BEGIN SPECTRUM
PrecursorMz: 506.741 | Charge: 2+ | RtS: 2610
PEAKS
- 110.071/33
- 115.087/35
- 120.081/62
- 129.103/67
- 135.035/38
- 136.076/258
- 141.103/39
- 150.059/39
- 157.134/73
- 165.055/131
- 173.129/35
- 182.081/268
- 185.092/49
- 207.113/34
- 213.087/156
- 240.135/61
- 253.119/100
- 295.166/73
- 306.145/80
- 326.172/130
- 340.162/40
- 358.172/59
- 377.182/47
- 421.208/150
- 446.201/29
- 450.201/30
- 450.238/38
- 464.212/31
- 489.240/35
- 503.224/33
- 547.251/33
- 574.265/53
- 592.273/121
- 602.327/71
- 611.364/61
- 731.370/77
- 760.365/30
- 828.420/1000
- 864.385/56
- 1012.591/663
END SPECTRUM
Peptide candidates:
* AAYASQPAAY, 99%
Modifications: none; Formula: C46H65N11O15; Calculated monoisotopic mass: 1011.4662 Da; Explained intensity: 29%; Bonds covered: 6 of 9; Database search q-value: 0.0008; Protein's organism: Homo sapiens; Residues the ladder does not order: A1-Y3, P7-A8
Annotated peaks: 182.081 y1, 136.076 imm(Y), 421.208 y4, 592.273 b6, 253.119 y2, 306.145 b3, 240.135 int. PAA, 574.265 b6-H2O, 377.182 b4, 115.087 a2, 464.212 b5, 450.201 int. YASQ, 760.365 b8, 446.201 b5-H2O

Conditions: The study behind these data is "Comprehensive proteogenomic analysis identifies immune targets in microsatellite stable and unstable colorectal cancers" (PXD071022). Sample origin: Homo sapiens. Recorded for this sample: material: primary tumor tissue (colon); clinical group: colorectal adenocarcinoma; extract: HLA class I peptides (W6/32 immunoprecipitation). No digest: the peptides were measured without adding a protease. Instrument = Orbitrap Ascend.